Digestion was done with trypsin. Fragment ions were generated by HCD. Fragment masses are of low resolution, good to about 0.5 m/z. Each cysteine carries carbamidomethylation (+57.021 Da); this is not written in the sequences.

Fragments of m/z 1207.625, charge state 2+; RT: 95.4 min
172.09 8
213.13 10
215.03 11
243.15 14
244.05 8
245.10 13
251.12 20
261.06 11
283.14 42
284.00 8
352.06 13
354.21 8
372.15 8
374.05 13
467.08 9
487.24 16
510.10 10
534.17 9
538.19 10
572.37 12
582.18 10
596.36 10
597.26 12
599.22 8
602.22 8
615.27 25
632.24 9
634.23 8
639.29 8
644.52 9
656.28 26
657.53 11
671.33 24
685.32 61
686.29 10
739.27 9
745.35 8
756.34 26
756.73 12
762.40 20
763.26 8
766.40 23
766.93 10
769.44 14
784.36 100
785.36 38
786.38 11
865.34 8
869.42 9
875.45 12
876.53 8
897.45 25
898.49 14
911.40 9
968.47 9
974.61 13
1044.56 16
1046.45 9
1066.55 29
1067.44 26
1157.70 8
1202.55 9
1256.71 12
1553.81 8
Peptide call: LHTDAFVPGQPFELQFLVLEN
Confidence: 0.85
Modified residues: none; Theoretical neutral mass: 2413.2318 Da; Cleavages seen: 7 of 20; Observed mass: 2413.235 Da; Order not fixed by the main ion series: L1-H2, P8-Q10, P11-N21
Fragment matches: {"y2-NH3": 245.10, "b2": 251.12, "b3": 352.06, "b4": 467.08, "b5": 538.19, "b6": 685.32, "b6 iso1": 686.29, "a7": 756.34, "b7-H2O": 766.40, "b7": 784.36, "b7 iso1": 785.36, "b10": 1066.55}